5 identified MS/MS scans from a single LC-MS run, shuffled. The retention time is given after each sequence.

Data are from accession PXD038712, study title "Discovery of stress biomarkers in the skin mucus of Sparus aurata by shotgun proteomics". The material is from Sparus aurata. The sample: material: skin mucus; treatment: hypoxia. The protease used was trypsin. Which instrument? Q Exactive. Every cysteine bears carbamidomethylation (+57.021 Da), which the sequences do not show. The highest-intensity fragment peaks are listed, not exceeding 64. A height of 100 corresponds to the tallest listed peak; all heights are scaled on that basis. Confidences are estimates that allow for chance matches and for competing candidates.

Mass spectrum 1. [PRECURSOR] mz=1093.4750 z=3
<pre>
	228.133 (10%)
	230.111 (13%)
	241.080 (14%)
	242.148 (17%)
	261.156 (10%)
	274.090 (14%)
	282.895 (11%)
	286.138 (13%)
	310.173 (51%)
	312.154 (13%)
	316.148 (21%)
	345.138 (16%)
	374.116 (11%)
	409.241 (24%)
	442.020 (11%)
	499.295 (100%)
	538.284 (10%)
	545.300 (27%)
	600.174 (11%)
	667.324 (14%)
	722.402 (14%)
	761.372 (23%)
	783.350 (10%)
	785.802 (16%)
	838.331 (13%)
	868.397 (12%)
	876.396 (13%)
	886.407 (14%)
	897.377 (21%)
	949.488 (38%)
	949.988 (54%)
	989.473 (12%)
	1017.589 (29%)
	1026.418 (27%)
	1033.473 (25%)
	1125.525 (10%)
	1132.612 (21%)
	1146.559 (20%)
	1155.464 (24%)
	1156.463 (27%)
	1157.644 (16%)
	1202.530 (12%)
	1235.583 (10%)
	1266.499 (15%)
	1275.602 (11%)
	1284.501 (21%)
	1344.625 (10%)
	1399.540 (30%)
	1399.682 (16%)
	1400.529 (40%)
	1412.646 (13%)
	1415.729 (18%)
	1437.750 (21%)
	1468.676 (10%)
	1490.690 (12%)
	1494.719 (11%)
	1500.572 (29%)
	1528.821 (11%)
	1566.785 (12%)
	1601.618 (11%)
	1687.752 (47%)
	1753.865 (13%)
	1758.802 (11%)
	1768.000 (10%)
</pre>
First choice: GLLGDATEEFIESLDSTTDEEEDDEEVYK
Confidence in the match: near certain
Alternative assignments: n/a
Ions assigned:
<pre>
	228.133 (10%) none
	230.111 (13%) none
	241.080 (14%) none
	242.148 (17%) none
	261.156 (10%) none
	274.090 (14%) none
	282.895 (11%) none
	286.138 (13%) internal-LGD
	310.173 (51%) y(2)
	312.154 (13%) none
	316.148 (21%) internal-SLD
	345.138 (16%) none
	374.116 (11%) internal-DEE
	409.241 (24%) y(3)
	442.020 (11%) none
	499.295 (100%) none
	538.284 (10%) y(4)
	545.300 (27%) none
	600.174 (11%) none
	667.324 (14%) y(5)
	722.402 (14%) none
	761.372 (23%) none
	783.350 (10%) none
	785.802 (16%) none
	838.331 (13%) none
	868.397 (12%) b(9)-H2O
	876.396 (13%) none
	886.407 (14%) b(9)
	897.377 (21%) y(7)
	949.488 (38%) none
	949.988 (54%) none
	989.473 (12%) none
	1017.589 (29%) none
	1026.418 (27%) y(8)
	1033.473 (25%) b(10)
	1125.525 (10%) none
	1132.612 (21%) none
	1146.559 (20%) b(11)
	1155.464 (24%) y(9)
	1156.463 (27%) y(9) 13C
	1157.644 (16%) none
	1202.530 (12%) none
	1235.583 (10%) none
	1266.499 (15%) y(10)-H2O
	1275.602 (11%) b(12)
	1284.501 (21%) y(10)
	1344.625 (10%) b(13)-H2O
	1399.540 (30%) y(11)
	1399.682 (16%) none
	1400.529 (40%) none
	1412.646 (13%) none
	1415.729 (18%) none
	1437.750 (21%) none
	1468.676 (10%) none
	1490.690 (12%) none
	1494.719 (11%) none
	1500.572 (29%) y(12)
	1528.821 (11%) none
	1566.785 (12%) none
	1601.618 (11%) y(13)
	1687.752 (47%) none
	1753.865 (13%) none
	1758.802 (11%) none
	1768.000 (10%) none
</pre>
Another precursor seems to contribute: TQDMGSAFIQTQQLNAAMADTFLEHMCLLDIDSEPTTAR (4+, m/z 1093.50): b(2) (230.111), b(3) (345.138), y(5) (545.300), y(7) (761.372), b(8) (838.331), y(8) (876.396), y(15) (1758.802)
Retention time: 150.8 min

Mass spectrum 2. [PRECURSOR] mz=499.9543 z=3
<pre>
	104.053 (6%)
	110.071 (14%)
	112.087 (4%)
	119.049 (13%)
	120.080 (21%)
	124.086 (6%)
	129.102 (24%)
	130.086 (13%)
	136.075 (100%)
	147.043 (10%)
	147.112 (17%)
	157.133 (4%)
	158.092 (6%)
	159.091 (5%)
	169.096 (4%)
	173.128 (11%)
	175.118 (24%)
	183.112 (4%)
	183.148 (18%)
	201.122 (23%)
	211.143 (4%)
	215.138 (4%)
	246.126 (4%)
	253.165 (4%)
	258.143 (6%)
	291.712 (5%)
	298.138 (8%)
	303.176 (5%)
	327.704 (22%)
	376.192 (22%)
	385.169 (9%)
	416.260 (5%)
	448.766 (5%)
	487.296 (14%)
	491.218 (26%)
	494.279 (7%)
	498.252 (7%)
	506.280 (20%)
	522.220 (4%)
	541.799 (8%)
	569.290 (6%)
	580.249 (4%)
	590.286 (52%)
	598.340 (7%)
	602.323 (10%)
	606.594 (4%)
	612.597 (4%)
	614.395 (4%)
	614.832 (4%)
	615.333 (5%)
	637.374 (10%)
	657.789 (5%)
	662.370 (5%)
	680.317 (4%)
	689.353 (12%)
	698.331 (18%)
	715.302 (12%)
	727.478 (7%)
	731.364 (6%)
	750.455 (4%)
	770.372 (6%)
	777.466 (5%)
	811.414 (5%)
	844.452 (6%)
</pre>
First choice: LRIRDLEDALQR
Confidence in the match: near certain
Alternative assignments: n/a
Ions assigned:
<pre>
	104.053 (6%) none
	110.071 (14%) none
	112.087 (4%) immonium R-NH3
	119.049 (13%) none
	120.080 (21%) none
	124.086 (6%) none
	129.102 (24%) none
	130.086 (13%) none
	136.075 (100%) none
	147.043 (10%) none
	147.112 (17%) none
	157.133 (4%) none
	158.092 (6%) y(1)-NH3
	159.091 (5%) none
	169.096 (4%) none
	173.128 (11%) none
	175.118 (24%) y(1)
	183.112 (4%) none
	183.148 (18%) none
	201.122 (23%) none
	211.143 (4%) none
	215.138 (4%) none
	246.126 (4%) none
	253.165 (4%) b(2)-NH3
	258.143 (6%) none
	291.712 (5%) none
	298.138 (8%) none
	303.176 (5%) y(2)
	327.704 (22%) b(5)²⁺
	376.192 (22%) none
	385.169 (9%) none
	416.260 (5%) y(3)
	448.766 (5%) b(7)²⁺
	487.296 (14%) y(4)
	491.218 (26%) none
	494.279 (7%) parent-NH3³⁺
	498.252 (7%) none
	506.280 (20%) b(8)²⁺
	522.220 (4%) none
	541.799 (8%) b(9)²⁺
	569.290 (6%) none
	580.249 (4%) none
	590.286 (52%) none
	598.340 (7%) b(10)²⁺
	602.323 (10%) y(5)
	606.594 (4%) none
	612.597 (4%) none
	614.395 (4%) none
	614.832 (4%) y(10)²⁺
	615.333 (5%) y(10)²⁺ 13C
	637.374 (10%) b(5)-NH3
	657.789 (5%) none
	662.370 (5%) b(11)²⁺
	680.317 (4%) none
	689.353 (12%) none
	698.331 (18%) none
	715.302 (12%) none
	727.478 (7%) none
	731.364 (6%) y(6)
	750.455 (4%) b(6)-NH3
	770.372 (6%) none
	777.466 (5%) none
	811.414 (5%) none
	844.452 (6%) y(7)
</pre>
Another precursor seems to contribute: SPAEIAELVVDNSR (3+, m/z 500.60): y(3) (376.192), b(4) (385.169), y(4) (491.218), b(5) (498.252), b(6) (569.290), y(5) (590.286), y(6) (689.353), b(7) (698.331), b(8) (811.414)
Retention time: 117.8 min

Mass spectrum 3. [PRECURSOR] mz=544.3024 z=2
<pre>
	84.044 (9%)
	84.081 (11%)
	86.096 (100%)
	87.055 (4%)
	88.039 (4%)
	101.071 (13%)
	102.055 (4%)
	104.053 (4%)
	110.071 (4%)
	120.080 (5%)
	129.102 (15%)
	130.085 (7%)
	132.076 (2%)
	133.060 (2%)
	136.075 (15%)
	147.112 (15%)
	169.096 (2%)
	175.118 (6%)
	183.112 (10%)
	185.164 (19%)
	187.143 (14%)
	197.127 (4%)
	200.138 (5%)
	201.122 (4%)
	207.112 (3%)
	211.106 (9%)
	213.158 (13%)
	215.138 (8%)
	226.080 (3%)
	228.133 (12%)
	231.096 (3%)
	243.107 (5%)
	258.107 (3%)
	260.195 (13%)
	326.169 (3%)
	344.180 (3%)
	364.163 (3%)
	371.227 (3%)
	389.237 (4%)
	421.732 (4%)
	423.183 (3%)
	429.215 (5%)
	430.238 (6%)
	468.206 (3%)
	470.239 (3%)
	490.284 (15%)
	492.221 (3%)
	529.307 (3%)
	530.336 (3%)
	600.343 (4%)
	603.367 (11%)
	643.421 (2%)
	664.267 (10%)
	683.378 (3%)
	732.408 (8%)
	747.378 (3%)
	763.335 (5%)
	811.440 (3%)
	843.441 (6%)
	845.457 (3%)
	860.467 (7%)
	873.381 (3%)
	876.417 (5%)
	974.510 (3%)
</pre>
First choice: LNQEITELK
Confidence in the match: near certain
Alternative assignments: n/a
Ions assigned:
<pre>
	84.044 (9%) immonium E-H2O
	84.081 (11%) immonium K-NH3
	86.096 (100%) immonium L/I
	87.055 (4%) immonium N
	88.039 (4%) none
	101.071 (13%) immonium Q
	102.055 (4%) immonium E
	104.053 (4%) none
	110.071 (4%) none
	120.080 (5%) none
	129.102 (15%) y(1)-H2O
	130.085 (7%) y(1)-NH3
	132.076 (2%) none
	133.060 (2%) none
	136.075 (15%) none
	147.112 (15%) y(1)
	169.096 (2%) none
	175.118 (6%) none
	183.112 (10%) none
	185.164 (19%) none
	187.143 (14%) internal-IT-CO
	197.127 (4%) internal-IT-H2O
	200.138 (5%) a(2)
	201.122 (4%) none
	207.112 (3%) none
	211.106 (9%) b(2)-NH3
	213.158 (13%) none
	215.138 (8%) internal-IT
	226.080 (3%) none
	228.133 (12%) b(2)
	231.096 (3%) internal-TE
	243.107 (5%) internal-NQ
	258.107 (3%) internal-QE
	260.195 (13%) y(2)
	326.169 (3%) internal-EIT-H2O
	344.180 (3%) internal-EIT
	364.163 (3%) none
	371.227 (3%) y(3)-H2O
	389.237 (4%) y(3)
	421.732 (4%) y(7)-H2O²⁺
	423.183 (3%) none
	429.215 (5%) none
	430.238 (6%) none
	468.206 (3%) b(4)-NH3
	470.239 (3%) none
	490.284 (15%) y(4)
	492.221 (3%) none
	529.307 (3%) none
	530.336 (3%) none
	600.343 (4%) none
	603.367 (11%) y(5)
	643.421 (2%) none
	664.267 (10%) none
	683.378 (3%) none
	732.408 (8%) y(6)
	747.378 (3%) none
	763.335 (5%) none
	811.440 (3%) none
	843.441 (6%) y(7)-NH3
	845.457 (3%) none
	860.467 (7%) y(7)
	873.381 (3%) none
	876.417 (5%) none
	974.510 (3%) y(8)
</pre>
Retention time: 46.8 min

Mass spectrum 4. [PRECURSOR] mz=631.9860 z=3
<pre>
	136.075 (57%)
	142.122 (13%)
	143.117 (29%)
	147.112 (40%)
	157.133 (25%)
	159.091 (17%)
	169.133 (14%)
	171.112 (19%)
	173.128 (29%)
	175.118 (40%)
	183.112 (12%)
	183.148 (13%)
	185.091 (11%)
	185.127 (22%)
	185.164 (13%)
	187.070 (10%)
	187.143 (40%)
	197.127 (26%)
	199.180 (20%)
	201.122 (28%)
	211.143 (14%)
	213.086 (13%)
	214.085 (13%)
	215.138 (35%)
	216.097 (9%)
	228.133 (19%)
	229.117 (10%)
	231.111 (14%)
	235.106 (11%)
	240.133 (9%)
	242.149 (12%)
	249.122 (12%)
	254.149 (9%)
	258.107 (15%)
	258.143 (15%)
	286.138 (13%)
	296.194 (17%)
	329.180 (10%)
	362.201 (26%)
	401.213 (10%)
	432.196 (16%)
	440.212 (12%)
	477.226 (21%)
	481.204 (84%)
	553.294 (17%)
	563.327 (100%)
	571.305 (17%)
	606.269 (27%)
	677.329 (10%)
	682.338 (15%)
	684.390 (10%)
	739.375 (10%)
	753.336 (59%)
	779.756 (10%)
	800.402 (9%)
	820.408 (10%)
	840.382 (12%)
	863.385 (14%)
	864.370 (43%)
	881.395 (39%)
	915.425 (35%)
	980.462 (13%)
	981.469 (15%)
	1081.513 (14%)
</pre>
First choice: LTVADALETVQFEDSQK
Confidence in the match: near certain
Alternative assignments: n/a
Ions assigned:
<pre>
	136.075 (57%) none
	142.122 (13%) none
	143.117 (29%) none
	147.112 (40%) y(1)
	157.133 (25%) none
	159.091 (17%) none
	169.133 (14%) none
	171.112 (19%) none
	173.128 (29%) none
	175.118 (40%) none
	183.112 (12%) none
	183.148 (13%) none
	185.091 (11%) none
	185.127 (22%) none
	185.164 (13%) none
	187.070 (10%) none
	187.143 (40%) a(2)
	197.127 (26%) b(2)-H2O
	199.180 (20%) none
	201.122 (28%) none
	211.143 (14%) none
	213.086 (13%) none
	214.085 (13%) none
	215.138 (35%) b(2)
	216.097 (9%) none
	228.133 (19%) none
	229.117 (10%) none
	231.111 (14%) none
	235.106 (11%) none
	240.133 (9%) none
	242.149 (12%) none
	249.122 (12%) none
	254.149 (9%) none
	258.107 (15%) internal-ADA
	258.143 (15%) y(2)-NH3
	286.138 (13%) internal-VAD
	296.194 (17%) b(3)-H2O
	329.180 (10%) internal-TVQ
	362.201 (26%) y(3)
	401.213 (10%) none
	432.196 (16%) y(7)-H2O²⁺
	440.212 (12%) none
	477.226 (21%) y(4)
	481.204 (84%) none
	553.294 (17%) b(6)-H2O
	563.327 (100%) none
	571.305 (17%) b(6)
	606.269 (27%) y(5)
	677.329 (10%) none
	682.338 (15%) none
	684.390 (10%) b(7)
	739.375 (10%) none
	753.336 (59%) y(6)
	779.756 (10%) none
	800.402 (9%) none
	820.408 (10%) none
	840.382 (12%) none
	863.385 (14%) y(7)-H2O
	864.370 (43%) y(7)-NH3
	881.395 (39%) y(7)
	915.425 (35%) none
	980.462 (13%) y(8)
	981.469 (15%) y(8) 13C
	1081.513 (14%) y(9)
</pre>
Retention time: 132.7 min

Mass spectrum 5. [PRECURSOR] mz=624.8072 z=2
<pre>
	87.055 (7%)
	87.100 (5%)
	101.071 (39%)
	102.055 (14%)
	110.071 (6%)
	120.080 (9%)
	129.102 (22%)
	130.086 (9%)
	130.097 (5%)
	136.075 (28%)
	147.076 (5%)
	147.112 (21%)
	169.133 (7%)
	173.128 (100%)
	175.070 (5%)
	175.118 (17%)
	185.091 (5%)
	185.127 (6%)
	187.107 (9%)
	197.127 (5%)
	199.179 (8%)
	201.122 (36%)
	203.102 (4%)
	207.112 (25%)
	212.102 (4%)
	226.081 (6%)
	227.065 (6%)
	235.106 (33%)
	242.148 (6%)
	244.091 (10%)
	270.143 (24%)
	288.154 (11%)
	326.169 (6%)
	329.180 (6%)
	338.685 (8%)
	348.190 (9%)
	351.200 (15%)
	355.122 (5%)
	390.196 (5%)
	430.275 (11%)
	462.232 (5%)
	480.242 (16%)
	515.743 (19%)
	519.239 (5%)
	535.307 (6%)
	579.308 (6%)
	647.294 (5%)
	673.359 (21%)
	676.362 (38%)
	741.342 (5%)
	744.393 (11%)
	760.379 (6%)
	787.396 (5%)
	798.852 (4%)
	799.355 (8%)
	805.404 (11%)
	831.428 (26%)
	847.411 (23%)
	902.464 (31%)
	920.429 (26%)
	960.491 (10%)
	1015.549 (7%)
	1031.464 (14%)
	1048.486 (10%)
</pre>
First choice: SLQDEPVEGFK
Confidence in the match: near certain
Alternative assignments: n/a
Ions assigned:
<pre>
	87.055 (7%) none
	87.100 (5%) none
	101.071 (39%) immonium Q
	102.055 (14%) immonium E
	110.071 (6%) none
	120.080 (9%) immonium F
	129.102 (22%) y(1)-H2O
	130.086 (9%) y(1)-NH3
	130.097 (5%) none
	136.075 (28%) none
	147.076 (5%) none
	147.112 (21%) y(1)
	169.133 (7%) internal-PV-CO
	173.128 (100%) a(2)
	175.070 (5%) none
	175.118 (17%) none
	185.091 (5%) none
	185.127 (6%) none
	187.107 (9%) none
	197.127 (5%) internal-PV
	199.179 (8%) none
	201.122 (36%) b(2)
	203.102 (4%) none
	207.112 (25%) none
	212.102 (4%) none
	226.081 (6%) none
	227.065 (6%) none
	235.106 (33%) none
	242.148 (6%) internal-LQ
	244.091 (10%) internal-QD
	270.143 (24%) none
	288.154 (11%) none
	326.169 (6%) internal-EPV
	329.180 (6%) b(3)
	338.685 (8%) y(6)²⁺
	348.190 (9%) none
	351.200 (15%) y(3)
	355.122 (5%) none
	390.196 (5%) none
	430.275 (11%) none
	462.232 (5%) y(4)-H2O
	480.242 (16%) y(4)
	515.743 (19%) y(9)-H2O²⁺
	519.239 (5%) none
	535.307 (6%) none
	579.308 (6%) y(5)
	647.294 (5%) none
	673.359 (21%) none
	676.362 (38%) y(6)
	741.342 (5%) none
	744.393 (11%) none
	760.379 (6%) none
	787.396 (5%) y(7)-H2O
	798.852 (4%) none
	799.355 (8%) none
	805.404 (11%) y(7)
	831.428 (26%) none
	847.411 (23%) none
	902.464 (31%) none
	920.429 (26%) y(8)
	960.491 (10%) none
	1015.549 (7%) none
	1031.464 (14%) y(9)-NH3
	1048.486 (10%) y(9)
</pre>
Retention time: 60.2 min